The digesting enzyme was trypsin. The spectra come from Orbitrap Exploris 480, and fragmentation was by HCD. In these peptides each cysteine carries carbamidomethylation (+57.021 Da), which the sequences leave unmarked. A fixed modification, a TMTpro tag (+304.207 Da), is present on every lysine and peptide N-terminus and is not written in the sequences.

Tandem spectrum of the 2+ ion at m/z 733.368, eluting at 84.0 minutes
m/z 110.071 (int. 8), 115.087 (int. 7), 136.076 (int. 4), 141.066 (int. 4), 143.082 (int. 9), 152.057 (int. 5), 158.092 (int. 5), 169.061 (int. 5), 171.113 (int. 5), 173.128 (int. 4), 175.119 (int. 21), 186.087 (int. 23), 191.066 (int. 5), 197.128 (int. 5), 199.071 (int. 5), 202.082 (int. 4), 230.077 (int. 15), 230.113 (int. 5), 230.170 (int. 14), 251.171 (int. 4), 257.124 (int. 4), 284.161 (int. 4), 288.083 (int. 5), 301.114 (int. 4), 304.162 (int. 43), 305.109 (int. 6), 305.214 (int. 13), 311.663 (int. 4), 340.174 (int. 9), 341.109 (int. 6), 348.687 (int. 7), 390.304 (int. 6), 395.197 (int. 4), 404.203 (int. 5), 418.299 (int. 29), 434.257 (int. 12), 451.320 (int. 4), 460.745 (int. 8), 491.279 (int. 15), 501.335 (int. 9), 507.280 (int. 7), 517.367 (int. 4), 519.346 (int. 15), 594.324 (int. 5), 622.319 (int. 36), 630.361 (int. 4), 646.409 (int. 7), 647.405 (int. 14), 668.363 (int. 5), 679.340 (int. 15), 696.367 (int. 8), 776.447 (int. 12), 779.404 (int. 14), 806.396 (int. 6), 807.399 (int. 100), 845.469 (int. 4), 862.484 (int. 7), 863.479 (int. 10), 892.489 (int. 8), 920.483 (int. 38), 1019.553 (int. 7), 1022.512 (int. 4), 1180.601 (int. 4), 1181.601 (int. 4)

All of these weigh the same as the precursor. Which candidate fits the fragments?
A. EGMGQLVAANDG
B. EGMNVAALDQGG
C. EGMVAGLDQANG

A
Looking at matched b and y ions, we get 9 for A, 3 for B and 3 for C.

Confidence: 0.99
Fragment annotation: {"191.066": "y2", "257.124": "internal AAN", "288.083": "y3-NH3", "301.114": "internal AND", "305.109": "y3", "305.214": "intact tag", "434.257": "b1", "491.279": "b2", "594.324": "a3", "622.319": "b3", "679.340": "b4", "779.404": "a5", "807.399": "b5", "892.489": "a6", "920.483": "b6", "1019.553": "b7"}